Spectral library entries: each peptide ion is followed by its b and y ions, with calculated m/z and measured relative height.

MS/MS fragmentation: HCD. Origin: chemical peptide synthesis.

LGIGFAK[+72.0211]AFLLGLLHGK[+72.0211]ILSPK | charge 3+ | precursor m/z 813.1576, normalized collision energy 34
147.113 ... 13 y1, 171.113 ... 3 b2, 244.166 ... 100 y2, 284.197 ... 8 b3, 341.218 ... 2 b4, 489.276 ... 1 b9(2+), 545.818 ... 2 b10(2+), 557.366 ... 2 y5,
602.360 ... 7 b11(2+), 812.485 ... 6 b15(2+), 1077.638 ... 3 y19(2+), 1090.630 ... 6 b10, 1097.654 ... 10 b20(2+), 1162.691 ... 2 y21(2+), 1203.714 ... 27 b11

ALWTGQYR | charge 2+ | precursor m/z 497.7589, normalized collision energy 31
175.119 ... 23 y1, 185.128 ... 24 b2, 338.182 ... 10 y2, 371.208 ... 6 b3, 405.698 ... 3 y6(2+), 466.241 ... 7 y3, 472.255 ... 2 b4, 523.262 ... 53 y4,
624.310 ... 98 y5, 657.336 ... 4 b6, 810.389 ... 100 y6, 820.399 ... 1 b7, 923.473 ... 1 y7

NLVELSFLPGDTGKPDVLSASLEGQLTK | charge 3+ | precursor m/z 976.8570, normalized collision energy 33
147.113 ... 12 y1, 228.134 ... 62 b2, 248.160 ... 12 y2, 327.203 ... 45 b3, 361.245 ... 8 y3, 438.245 ... 3 y8(2+), 456.245 ... 19 b4, 489.303 ... 3 y4,
546.325 ... 21 y5, 569.329 ... 6 b5, 656.361 ... 3 b6, 675.367 ... 10 y6, 788.451 ... 4 y7, 872.478 ... 11 y17(2+), 875.483 ... 13 y8, 929.991 ... 3 y18(2+),
946.520 ... 5 y9, 958.502 ... 3 y19(2+), 1007.029 ... 100 y20(2+), 1027.544 ... 11 b20(2+), 1033.552 ... 17 y10, 1063.571 ... 15 y21(2+), 1137.105 ... 5 y22(2+), 1146.636 ... 10 y11,
1180.621 ... 19 y23(2+), 1237.163 ... 5 y24(2+), 1245.705 ... 10 y12, 1301.684 ... 10 y25(2+), 1351.218 ... 3 y26(2+), 1360.732 ... 6 y13, 1457.785 ... 72 y14, 1642.901 ... 4 y16

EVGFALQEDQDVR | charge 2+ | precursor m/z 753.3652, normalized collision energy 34
175.119 ... 45 y1, 229.118 ... 20 b2, 274.187 ... 99 y2, 286.140 ... 17 b3, 389.214 ... 13 y3, 433.208 ... 6 b4, 445.204 ... 3 y7(2+), 504.245 ... 5 b5,
517.273 ... 44 y4, 632.300 ... 29 y5, 761.342 ... 59 y6, 889.401 ... 99 y7, 1002.485 ... 100 y8, 1073.522 ... 93 y9, 1220.591 ... 12 y10, 1277.612 ... 67 y11

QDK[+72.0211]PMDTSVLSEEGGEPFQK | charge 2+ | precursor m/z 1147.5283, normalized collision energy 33
147.113 ... 7 y1, 244.093 ... 9 b2, 275.171 ... 12 y2, 422.240 ... 8 y3, 444.209 ... 51 b3, 519.293 ... 100 y4, 672.302 ... 39 b5, 762.378 ... 20 y7,
787.329 ... 10 b6, 891.421 ... 17 y8, 1107.495 ... 27 y10, 1220.579 ... 34 y11, 1406.680 ... 18 y13, 1507.728 ... 10 y14, 1622.754 ... 8 y15, 1850.848 ... 18 y17

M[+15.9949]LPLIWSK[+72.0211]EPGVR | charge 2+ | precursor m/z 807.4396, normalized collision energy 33
175.119 ... 16 y1, 261.127 ... 22 b2, 331.209 ... 1 y3, 358.180 ... 11 b3, 428.262 ... 41 y4, 471.264 ... 18 b4, 515.769 ... 2 y8(2+), 529.291 ... 1 b8(2+),
557.304 ... 10 y5, 584.348 ... 6 b5, 677.380 ... 11 y11(2+), 757.420 ... 13 y6, 770.427 ... 2 b6, 844.452 ... 59 y7, 1030.532 ... 100 y8, 1143.616 ... 49 y9,
1256.700 ... 13 y10, 1353.753 ... 74 y11

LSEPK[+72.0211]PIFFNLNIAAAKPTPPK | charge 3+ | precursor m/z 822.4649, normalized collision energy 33
147.113 ... 46 y1, 171.113 ... 26 y3(2+), 201.123 ... 36 b2, 244.166 ... 26 y2, 341.218 ... 100 y3, 427.219 ... 10 b4, 440.766 ... 12 y9(2+), 442.266 ... 22 y4,
497.308 ... 11 y10(2+), 539.319 ... 43 y5, 667.414 ... 13 y6, 738.451 ... 13 y7, 809.488 ... 32 y8, 814.962 ... 14 y15(2+), 880.525 ... 88 y9, 920.030 ... 79 y17(2+),
993.609 ... 27 y10, 1068.614 ... 14 y19(2+), 1107.652 ... 46 y11, 1334.779 ... 15 y13, 1839.053 ... 13 y17

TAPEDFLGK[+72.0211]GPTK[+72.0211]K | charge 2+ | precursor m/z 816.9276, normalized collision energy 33
147.113 ... 88 y1, 173.092 ... 29 b2, 270.145 ... 13 b3, 347.229 ... 43 y2, 545.329 ... 30 y4, 602.351 ... 88 y5, 802.467 ... 22 y6, 859.488 ... 100 y7,
972.572 ... 33 y8, 1119.641 ... 25 y9, 1234.668 ... 20 y10, 1460.763 ... 10 y12

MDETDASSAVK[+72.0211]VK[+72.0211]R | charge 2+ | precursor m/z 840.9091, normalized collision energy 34
175.119 ... 37 y1, 247.075 ... 37 b2, 375.235 ... 22 y2, 376.117 ... 15 b3, 474.303 ... 25 y3, 477.165 ... 6 b4, 592.192 ... 5 b5, 674.420 ... 42 y4,
773.488 ... 32 y5, 844.525 ... 29 y6, 931.557 ... 64 y7, 1018.589 ... 100 y8, 1089.626 ... 52 y9, 1204.653 ... 52 y10, 1305.701 ... 31 y11, 1434.743 ... 7 y12,
1549.770 ... 6 y13

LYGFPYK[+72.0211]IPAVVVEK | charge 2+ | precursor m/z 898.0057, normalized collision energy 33
147.113 ... 8 y1, 276.155 ... 8 y2, 277.155 ... 43 b2, 334.176 ... 70 b3, 371.229 ... 1 y7(2+), 375.224 ... 14 y3, 474.292 ... 12 y4, 481.245 ... 2 b4,
527.829 ... 1 y9(2+), 573.361 ... 5 y5, 578.297 ... 1 b5, 609.361 ... 3 y10(2+), 644.398 ... 3 y6, 657.887 ... 27 y11(2+), 731.421 ... 3 y12(2+), 741.451 ... 100 y7,
854.535 ... 31 y8, 941.477 ... 2 b7, 1054.651 ... 20 y9, 1217.714 ... 12 y10, 1314.767 ... 49 y11, 1461.835 ... 1 y12, 1518.857 ... 3 y13, 1519.856 ... 1 b13

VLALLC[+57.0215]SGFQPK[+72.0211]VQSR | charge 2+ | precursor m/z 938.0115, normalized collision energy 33
175.119 ... 10 y1, 213.160 ... 53 b2, 262.151 ... 10 y2, 284.197 ... 72 b3, 390.210 ... 23 y3, 397.281 ... 28 b4, 489.278 ... 10 y4, 510.365 ... 5 b5,
786.447 ... 100 y6, 914.505 ... 21 y7, 1061.574 ... 19 y8, 1118.595 ... 41 y9, 1205.627 ... 53 y10

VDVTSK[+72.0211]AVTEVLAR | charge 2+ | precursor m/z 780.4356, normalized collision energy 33
175.119 ... 23 y1, 215.103 ... 26 b2, 246.156 ... 12 y2, 314.171 ... 13 b3, 359.240 ... 11 y3, 415.219 ... 11 b4, 458.309 ... 14 y4, 502.251 ... 3 b5,
529.814 ... 3 y9(2+), 573.330 ... 2 y10(2+), 587.351 ... 13 y5, 623.854 ... 1 y11(2+), 688.399 ... 49 y6, 702.367 ... 2 b6, 773.404 ... 4 b7, 787.467 ... 59 y7,
858.504 ... 100 y8, 1058.620 ... 46 y9, 1145.652 ... 74 y10, 1246.700 ... 52 y11, 1345.769 ... 6 y12, 1460.796 ... 3 y13

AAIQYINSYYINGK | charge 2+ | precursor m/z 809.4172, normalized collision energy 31
143.081 ... 61 b2, 147.113 ... 85 y1, 204.134 ... 44 y2, 256.166 ... 89 b3, 318.177 ... 100 y3, 431.261 ... 38 y4, 547.287 ... 16 b5, 594.325 ... 16 y5,
660.372 ... 3 b6, 738.380 ... 60 y12(2+), 757.388 ... 25 y6, 774.414 ... 15 b7, 844.420 ... 41 y7, 958.463 ... 75 y8, 1071.547 ... 75 y9, 1234.610 ... 56 y10,
1362.669 ... 16 y11

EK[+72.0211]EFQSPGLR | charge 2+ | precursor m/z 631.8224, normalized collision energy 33
175.119 ... 100 y1, 288.203 ... 12 y2, 330.166 ... 30 b2, 345.224 ... 5 y3, 442.277 ... 32 y4, 459.209 ... 6 b3, 529.309 ... 40 y5, 567.301 ... 6 y9(2+),
657.368 ... 18 y6, 804.436 ... 29 y7, 933.479 ... 30 y8